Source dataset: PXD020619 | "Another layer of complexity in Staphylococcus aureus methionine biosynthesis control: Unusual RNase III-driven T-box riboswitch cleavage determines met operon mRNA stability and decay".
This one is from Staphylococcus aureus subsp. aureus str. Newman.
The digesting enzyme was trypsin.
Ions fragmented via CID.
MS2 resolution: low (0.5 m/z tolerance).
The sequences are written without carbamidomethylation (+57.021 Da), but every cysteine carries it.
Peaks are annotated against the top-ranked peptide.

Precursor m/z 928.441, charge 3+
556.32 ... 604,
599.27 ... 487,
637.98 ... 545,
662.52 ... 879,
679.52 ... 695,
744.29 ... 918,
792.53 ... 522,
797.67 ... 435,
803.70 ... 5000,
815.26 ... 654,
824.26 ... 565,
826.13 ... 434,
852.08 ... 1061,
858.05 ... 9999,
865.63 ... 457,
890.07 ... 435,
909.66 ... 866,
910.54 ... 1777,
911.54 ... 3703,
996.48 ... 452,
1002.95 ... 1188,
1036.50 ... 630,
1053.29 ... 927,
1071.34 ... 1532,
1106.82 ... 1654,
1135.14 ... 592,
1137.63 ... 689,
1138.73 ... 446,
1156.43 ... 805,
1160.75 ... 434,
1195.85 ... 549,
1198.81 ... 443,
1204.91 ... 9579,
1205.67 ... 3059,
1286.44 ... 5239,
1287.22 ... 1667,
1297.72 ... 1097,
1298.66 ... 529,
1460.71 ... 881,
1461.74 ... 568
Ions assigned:
- y5, 679.52
- y6, 792.53
- y8, 1036.50
- y9, 1137.63
- y10, 1297.72
- y11, 1460.71
- y14(2+), 909.66
- y17(2+), 1071.34
- y18(2+), 1106.82
- y19(2+), 1156.43
- y20(2+), 1204.91
- y20(3+), 803.70
- y21(2+), 1286.44
- y21(3+), 858.05
- b11, 1160.75
- b12(2+), 662.52
- b13(2+), 744.29
- b14(2+), 824.26
- b17(2+), 996.48
- b18(2+), 1053.29
- b20(2+), 1198.81
- b15-H2O(2+), 865.63
- y9 13C, 1138.73
- y10 13C, 1298.66
- y11 13C, 1461.74
Top candidate: VIYPVAHGEGHYYCTDEIYQQLK (secure, 99%)
PTMs: only the fixed ones; Source protein: Phosphoribosylformylglycinamidine synthase subunit PurQ (purQ, P65904); Stretches of unproven order: V1-I2, H7-E9, G10-H11, D16-E17, Y19-Q20, Q21-K23